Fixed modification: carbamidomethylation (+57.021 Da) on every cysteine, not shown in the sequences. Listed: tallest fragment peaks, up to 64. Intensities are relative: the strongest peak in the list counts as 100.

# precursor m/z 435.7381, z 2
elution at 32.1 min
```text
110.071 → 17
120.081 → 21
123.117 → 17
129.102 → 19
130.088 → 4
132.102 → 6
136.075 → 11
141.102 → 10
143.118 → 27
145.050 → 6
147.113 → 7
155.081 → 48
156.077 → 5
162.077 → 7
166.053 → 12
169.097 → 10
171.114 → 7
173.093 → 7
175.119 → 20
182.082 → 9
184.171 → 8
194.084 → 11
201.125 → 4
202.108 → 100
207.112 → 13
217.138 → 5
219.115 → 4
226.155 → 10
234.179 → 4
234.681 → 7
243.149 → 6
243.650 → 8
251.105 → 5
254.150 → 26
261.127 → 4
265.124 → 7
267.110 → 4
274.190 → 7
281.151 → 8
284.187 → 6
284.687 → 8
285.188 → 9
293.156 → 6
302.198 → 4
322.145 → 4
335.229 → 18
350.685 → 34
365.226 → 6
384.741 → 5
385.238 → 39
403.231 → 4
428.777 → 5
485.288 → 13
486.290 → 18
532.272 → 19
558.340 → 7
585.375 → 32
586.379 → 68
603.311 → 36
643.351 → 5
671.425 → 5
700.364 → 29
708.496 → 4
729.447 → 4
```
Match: GLPAEEVR
Certainty: 99%
Other candidates: none
Modified residues: none; Formula: C37H63N11O13; Error: +1.1 ppm; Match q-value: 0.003; Species: Danio rerio; Observed mass: 869.462 Da; Cleavage: one end was not made by the enzyme
Peak annotations: {"603.311": "y5", "350.685": "y6++", "700.364": "y6", "143.118": "a2", "175.119": "y1", "532.272": "y4", "171.114": "b2", "274.190": "y2", "293.156": "y5-H2O++", "403.231": "y3"}

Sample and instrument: Organism: Danio rerio. Conditions of this sample: material: gut; genotype: wild type. Peptides were generated by digestion with trypsin. The fragmentation method was HCD, and the measurements were made on Orbitrap Exploris 480.